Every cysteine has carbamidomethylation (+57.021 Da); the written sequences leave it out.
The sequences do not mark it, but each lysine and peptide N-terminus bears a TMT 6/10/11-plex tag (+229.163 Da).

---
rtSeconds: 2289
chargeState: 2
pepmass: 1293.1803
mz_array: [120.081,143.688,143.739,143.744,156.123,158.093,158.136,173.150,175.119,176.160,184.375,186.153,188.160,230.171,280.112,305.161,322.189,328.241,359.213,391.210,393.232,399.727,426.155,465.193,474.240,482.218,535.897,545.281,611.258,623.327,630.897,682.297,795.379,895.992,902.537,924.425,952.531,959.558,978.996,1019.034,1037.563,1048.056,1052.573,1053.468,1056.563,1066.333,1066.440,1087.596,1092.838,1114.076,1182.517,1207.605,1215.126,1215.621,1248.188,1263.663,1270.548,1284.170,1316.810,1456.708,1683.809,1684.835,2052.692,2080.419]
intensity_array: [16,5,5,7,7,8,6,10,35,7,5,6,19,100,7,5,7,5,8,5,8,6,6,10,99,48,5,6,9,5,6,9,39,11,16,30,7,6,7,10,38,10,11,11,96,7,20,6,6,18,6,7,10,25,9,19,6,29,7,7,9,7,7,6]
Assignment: EDAKGKSEEELAECFR - 0.99
Mods: only the fixed ones | Elemental formula: C102[13C]12H184N25[15N]3O37S | Explained intensity: 67% | Bond coverage: 15 of 15 | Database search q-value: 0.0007 | From protein: Troponin C, skeletal muscle (Tnnc2, P20801) | Protein's organism: Mus musculus | Neutral mass: 2584.346 Da | Order not fixed by the main ion series: none
Matched peaks: Imm-F 120.081 | y1-NH3 158.093 | y1 175.119 | intact tag 230.171 | y2-NH3 305.161 | y2 322.189 | b1 359.213 | y3-NH3 465.193 | b2 474.240 | y3 482.218 | b3 545.281 | y4 611.258 | y5 682.297 | y6 795.379 | b10^2+ 895.992 | b4 902.537 | y7 924.425 | b11^2+ 952.531 | b5 959.558 | y14-NH3^2+ 1048.056 | b13^2+ 1052.573 | y8 1053.468 | y14^2+ 1056.563 | y15^2+ 1114.076 | y9 1182.517 | precursor-H2O^2+ 1284.170 | b6 1316.810 | y12 1683.809

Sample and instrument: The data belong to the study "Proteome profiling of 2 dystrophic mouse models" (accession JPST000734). Organism of origin: Mus musculus. Sample details: strain: C57BL/6 background; material: tibialis anterior muscle; health: mixed: healthy and Duchenne muscular dystrophy models; time: 16 weeks of age; multiplexed genotypes: wild type, mdx, mdx52 (3 mice each); fraction: IEF fraction 43. Proteolysis was carried out with trypsin. Fragmentation: HCD; instrument: Q Exactive.